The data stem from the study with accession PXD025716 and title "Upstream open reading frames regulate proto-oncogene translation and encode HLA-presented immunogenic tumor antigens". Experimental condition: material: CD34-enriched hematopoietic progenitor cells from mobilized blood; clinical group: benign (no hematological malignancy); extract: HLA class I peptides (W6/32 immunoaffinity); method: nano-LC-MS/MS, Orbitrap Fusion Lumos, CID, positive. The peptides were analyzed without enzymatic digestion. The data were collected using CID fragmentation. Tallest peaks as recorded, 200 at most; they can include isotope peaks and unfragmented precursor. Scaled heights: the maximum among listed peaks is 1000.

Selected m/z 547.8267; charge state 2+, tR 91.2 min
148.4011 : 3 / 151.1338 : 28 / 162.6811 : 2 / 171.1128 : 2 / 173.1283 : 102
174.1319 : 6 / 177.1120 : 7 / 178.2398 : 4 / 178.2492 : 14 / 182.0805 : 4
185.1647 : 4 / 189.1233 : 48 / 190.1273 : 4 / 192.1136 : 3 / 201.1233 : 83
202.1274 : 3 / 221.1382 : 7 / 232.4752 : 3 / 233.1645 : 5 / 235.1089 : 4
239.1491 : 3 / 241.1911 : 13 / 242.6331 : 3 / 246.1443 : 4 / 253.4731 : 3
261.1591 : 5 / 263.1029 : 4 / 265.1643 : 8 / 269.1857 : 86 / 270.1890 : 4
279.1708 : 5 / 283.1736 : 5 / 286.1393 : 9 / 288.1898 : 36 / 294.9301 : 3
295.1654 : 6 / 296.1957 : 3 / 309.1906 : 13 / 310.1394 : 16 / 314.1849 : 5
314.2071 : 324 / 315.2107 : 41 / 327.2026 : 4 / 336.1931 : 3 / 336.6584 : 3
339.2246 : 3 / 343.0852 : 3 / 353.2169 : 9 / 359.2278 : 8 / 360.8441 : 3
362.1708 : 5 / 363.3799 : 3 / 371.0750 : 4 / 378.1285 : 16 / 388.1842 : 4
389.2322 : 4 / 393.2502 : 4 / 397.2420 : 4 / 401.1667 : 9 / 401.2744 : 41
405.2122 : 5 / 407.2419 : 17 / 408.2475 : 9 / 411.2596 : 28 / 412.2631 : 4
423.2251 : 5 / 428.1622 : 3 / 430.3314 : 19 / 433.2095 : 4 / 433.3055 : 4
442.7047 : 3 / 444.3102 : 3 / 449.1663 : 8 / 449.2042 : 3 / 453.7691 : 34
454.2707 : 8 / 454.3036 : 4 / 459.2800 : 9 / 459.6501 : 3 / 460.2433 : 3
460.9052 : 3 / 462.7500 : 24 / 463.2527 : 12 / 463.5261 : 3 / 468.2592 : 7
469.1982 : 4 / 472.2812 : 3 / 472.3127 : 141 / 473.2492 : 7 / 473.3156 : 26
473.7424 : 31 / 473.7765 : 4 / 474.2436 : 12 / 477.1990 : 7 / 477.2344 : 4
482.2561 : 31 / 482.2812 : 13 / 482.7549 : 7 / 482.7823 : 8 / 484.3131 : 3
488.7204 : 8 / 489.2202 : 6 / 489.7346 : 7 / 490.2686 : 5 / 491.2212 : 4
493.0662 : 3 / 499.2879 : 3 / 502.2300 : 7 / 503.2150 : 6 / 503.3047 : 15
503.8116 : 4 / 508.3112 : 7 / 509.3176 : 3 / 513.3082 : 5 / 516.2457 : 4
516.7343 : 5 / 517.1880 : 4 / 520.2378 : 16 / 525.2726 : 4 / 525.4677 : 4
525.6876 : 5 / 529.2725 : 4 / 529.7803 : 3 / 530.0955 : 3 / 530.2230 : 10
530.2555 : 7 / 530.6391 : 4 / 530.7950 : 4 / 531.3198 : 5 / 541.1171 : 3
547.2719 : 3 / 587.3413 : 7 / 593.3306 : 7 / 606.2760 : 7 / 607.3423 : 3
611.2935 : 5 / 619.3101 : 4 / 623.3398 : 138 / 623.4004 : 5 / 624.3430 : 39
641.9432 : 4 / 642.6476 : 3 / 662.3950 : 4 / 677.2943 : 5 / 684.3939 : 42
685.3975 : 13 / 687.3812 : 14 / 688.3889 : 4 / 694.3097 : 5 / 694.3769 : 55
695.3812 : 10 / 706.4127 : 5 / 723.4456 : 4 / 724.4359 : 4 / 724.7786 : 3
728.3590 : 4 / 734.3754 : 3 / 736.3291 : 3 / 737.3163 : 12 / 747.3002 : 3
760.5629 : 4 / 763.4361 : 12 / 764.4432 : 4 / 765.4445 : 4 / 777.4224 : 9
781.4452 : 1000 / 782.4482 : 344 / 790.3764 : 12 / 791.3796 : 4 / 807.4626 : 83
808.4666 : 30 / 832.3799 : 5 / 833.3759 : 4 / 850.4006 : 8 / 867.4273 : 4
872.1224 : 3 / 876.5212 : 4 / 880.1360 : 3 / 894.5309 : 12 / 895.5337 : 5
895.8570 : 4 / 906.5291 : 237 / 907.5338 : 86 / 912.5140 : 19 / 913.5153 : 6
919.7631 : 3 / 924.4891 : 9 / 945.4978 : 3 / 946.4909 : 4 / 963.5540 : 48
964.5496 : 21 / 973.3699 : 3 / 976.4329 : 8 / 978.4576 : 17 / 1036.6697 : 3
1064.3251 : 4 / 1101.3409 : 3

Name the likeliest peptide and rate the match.
SLLPPDALVGL (99%)

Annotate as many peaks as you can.
189.1233: y2
288.1898: y3
401.2744: y4
472.3127: y5
587.3413: y6
684.3939: y7
781.4452: y8
894.5309: y9
201.1233: b2
314.2071: b3
411.2596: b4
508.3112: b5
623.3398: b6
694.3769: b7
807.4626: b8
906.5291: b9
963.5540: b10
171.1128: y2-H2O
763.4361: y8-H2O
876.5212: y9-H2O
296.1957: b3-H2O
393.2502: b4-H2O
173.1283: a2
310.1394: int PPD
423.2251: int LPPD
593.3306: int PPDALV
174.1319: a2+i
190.1273: y2+i
202.1274: b2+i
315.2107: b3+i
412.2631: b4+i
473.3156: y5+i
509.3176: b5+i
624.3430: b6+i
685.3975: y7+i
695.3812: b7+i
764.4432: y8-H2O+i
782.4482: y8+i
808.4666: b8+i
895.5337: y9+i
907.5338: b9+i
964.5496: b10+i
Looks chimeric with: SLFEEMLQV [z=2] - y2 246.1443, y3 359.2278, b4 477.2344, y4 490.2686, b5 606.2760, y5 619.3101, b6 737.3163, b7 850.4006, b8 978.4576